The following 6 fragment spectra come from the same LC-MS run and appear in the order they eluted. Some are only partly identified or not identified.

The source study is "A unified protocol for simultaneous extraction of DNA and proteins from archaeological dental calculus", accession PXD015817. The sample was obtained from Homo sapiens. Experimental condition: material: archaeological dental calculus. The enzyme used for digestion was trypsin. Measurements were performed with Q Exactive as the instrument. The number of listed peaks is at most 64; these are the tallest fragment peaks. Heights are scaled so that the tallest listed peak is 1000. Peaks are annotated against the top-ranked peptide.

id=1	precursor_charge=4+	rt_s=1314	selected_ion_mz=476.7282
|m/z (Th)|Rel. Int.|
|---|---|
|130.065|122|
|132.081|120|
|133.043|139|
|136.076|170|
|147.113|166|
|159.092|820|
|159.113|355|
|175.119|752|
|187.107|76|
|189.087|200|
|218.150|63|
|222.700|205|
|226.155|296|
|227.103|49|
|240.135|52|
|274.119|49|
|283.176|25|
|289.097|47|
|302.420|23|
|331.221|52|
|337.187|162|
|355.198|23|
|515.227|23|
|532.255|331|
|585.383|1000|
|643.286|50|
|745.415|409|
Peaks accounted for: y1 +R at 175.119, y5 at 585.383, y6 +C[Carbamidomethyl] at 745.415, b2 +KP at 226.155, b3 +E at 355.198, b4 +C[Carbamidomethyl] at 515.227, b5 +Q at 643.286, b3-H2O at 337.187, internal PE at 227.103, internal PGK at 283.176, internal C[Carbamidomethyl]Q at 289.097, imm. C(cam) at 133.043, imm. W at 159.092
What it could be:
- KPEC[Carbamidomethyl]QSDWQC[Carbamidomethyl]PGKKR	99%
PTMs: carbamidomethylation on C4 and carbamidomethylation on C10 | Matched intensity: 66% | Species: Homo sapiens | Order taken from the database: K1-P2, S6-Q9, P11-K14

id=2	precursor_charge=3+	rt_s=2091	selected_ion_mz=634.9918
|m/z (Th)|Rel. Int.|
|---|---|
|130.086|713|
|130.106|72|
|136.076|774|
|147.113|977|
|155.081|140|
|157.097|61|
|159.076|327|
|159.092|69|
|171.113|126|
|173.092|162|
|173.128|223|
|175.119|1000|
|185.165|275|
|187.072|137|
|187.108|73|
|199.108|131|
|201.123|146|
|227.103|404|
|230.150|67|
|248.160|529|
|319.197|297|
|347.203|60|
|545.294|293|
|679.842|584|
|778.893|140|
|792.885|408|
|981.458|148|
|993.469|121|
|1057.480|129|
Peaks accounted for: y1 +K at 147.113, y2 +T at 248.160, y3 +A at 319.197, y5 +PE at 545.294, b11^2 at 679.842, b13^2 +PE at 792.885, y1-NH3 at 130.086, y2-H2O at 230.150, internal AT-H2O at 155.081, internal AV at 171.113, internal AT at 173.092, internal SV at 187.108, internal PE-CO at 199.108, internal PE at 227.103, imm. W at 159.092
What it could be:
- RRSVQWC[Carbamidomethyl]AVSQPEATK	85%
PTMs: carbamidomethylation on C7 | Matched intensity: 58% | Species: Homo sapiens | Order taken from the database: R1-Q11, P12-E13

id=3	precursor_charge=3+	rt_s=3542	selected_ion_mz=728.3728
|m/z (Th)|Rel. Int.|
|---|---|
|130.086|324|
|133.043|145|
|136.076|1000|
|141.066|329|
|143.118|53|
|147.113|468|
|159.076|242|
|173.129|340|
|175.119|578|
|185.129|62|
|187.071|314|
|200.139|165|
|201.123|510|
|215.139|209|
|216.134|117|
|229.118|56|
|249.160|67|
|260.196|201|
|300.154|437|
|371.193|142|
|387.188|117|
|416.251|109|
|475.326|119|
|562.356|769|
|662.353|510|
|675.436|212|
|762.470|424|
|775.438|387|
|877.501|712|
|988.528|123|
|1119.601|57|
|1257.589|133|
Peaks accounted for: y1 +K at 147.113, y2 +L at 260.196, y4 +SK at 475.326, y5 +S at 562.356, y6 +I at 675.436, y7 +S at 762.470, y8 +D at 877.501, y10 +NQ at 1119.601, b2 +AD at 187.071, b3 +L at 300.154, b4 +A at 371.193, b6 +KY at 662.353, b7 +I at 775.438, y1-NH3 at 130.086, y9-NH3 at 988.528, a2 at 159.076, internal SI-CO at 173.129, internal LA at 185.129, internal AK at 200.139, internal SI at 201.123, internal SK at 216.134, internal DL at 229.118, internal ISSK at 416.251, imm. C(cam) at 133.043, imm. Y at 136.076
What it could be:
- ADLAKYIC[Carbamidomethyl]ENQDSISSKLK	99%
PTMs: carbamidomethylation on C8 | Matched intensity: 84% | Species: Homo sapiens | Order taken from the database: A1-D2, K5-Y6, C8-E9, N10-Q11, S16-K17

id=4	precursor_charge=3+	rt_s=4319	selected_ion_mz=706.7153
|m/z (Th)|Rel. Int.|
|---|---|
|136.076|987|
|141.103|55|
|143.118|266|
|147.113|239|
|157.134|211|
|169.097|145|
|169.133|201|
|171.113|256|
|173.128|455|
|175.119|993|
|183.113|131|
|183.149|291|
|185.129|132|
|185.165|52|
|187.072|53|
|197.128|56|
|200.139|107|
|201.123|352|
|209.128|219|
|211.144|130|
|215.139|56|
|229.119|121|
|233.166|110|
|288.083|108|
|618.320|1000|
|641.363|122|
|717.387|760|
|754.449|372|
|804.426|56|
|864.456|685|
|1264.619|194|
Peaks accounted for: -
What it could be: unknown

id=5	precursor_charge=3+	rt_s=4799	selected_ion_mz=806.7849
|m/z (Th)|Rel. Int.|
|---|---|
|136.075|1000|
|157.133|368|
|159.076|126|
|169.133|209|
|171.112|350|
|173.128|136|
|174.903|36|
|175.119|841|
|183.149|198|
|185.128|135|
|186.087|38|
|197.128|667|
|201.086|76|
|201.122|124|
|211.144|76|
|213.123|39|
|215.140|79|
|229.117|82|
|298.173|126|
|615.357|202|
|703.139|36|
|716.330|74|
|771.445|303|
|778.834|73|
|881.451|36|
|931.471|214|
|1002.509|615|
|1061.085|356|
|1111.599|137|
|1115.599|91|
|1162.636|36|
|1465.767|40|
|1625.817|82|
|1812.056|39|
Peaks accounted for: y1 +R at 175.119, y6 at 615.357, y8 +GV at 771.445, y9 +C[Carbamidomethyl] at 931.471, y10 +A at 1002.509, y11 +L at 1115.599, y21^2 at 1061.085, y22^2 +T at 1111.599, b2 +VP at 197.128, b3 +T at 298.173, a2 at 169.133, internal AI-CO at 157.133, internal GL at 171.112, internal AI at 185.128, internal QG at 186.087
What it could be:
- VPTPQAIRAAQGLLAC[Carbamidomethyl]GVAQGALR	90%
PTMs: carbamidomethylation on C16 | Matched intensity: 66% | Species: Homo sapiens | Order taken from the database: V1-P2, P4-L13, G17-V18, A19-L23

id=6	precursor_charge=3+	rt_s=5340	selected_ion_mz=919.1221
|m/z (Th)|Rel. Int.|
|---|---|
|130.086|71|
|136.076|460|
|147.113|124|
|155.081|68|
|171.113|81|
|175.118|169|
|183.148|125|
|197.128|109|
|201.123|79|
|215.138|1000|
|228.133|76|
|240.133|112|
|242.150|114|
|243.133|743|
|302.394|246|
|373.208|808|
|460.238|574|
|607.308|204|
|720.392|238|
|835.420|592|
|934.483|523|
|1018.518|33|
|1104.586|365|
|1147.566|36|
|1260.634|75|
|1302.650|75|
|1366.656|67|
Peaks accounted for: -
What it could be: no peptide assigned